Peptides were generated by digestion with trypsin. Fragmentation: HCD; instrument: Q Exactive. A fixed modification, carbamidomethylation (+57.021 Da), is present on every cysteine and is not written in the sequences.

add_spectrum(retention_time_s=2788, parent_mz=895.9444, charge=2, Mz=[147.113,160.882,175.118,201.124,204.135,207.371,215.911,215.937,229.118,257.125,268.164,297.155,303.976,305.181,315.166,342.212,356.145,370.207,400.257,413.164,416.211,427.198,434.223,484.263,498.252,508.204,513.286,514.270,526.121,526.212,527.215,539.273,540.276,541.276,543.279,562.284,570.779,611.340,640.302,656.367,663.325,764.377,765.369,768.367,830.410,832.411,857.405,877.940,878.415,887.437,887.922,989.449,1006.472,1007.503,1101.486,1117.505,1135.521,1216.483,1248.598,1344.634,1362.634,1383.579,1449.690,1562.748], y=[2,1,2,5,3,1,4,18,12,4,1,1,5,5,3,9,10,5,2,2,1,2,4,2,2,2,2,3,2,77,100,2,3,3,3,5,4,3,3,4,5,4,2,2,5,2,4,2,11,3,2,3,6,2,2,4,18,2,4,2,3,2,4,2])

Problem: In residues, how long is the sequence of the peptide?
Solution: It contains 17 residues.

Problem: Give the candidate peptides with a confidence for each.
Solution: VELSNIEQNTTGAETGK (very high)

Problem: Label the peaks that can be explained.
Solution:
147.113  y1
201.124  a2
204.135  y2
229.118  b2
297.155  int LSN-H2O
305.181  y3
315.166  int LSN
416.211  y4-H2O
434.223  y4
543.279  b5
562.284  y6
656.367  b6
663.325  y7
764.377  y8
768.367  b7-NH3
878.415  y9
887.437  parent-NH3^2+
989.449  y10-NH3
1006.472  y10
1117.505  y11-H2O
1135.521  y11
1248.598  y12
1344.634  y13-H2O
1362.634  y13
1449.690  y14
1562.748  y15

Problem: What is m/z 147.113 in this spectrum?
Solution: At m/z 147.113 the ion is y1, which denotes the last residue (K), charge 1+.

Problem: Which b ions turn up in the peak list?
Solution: b2, b5 and b6.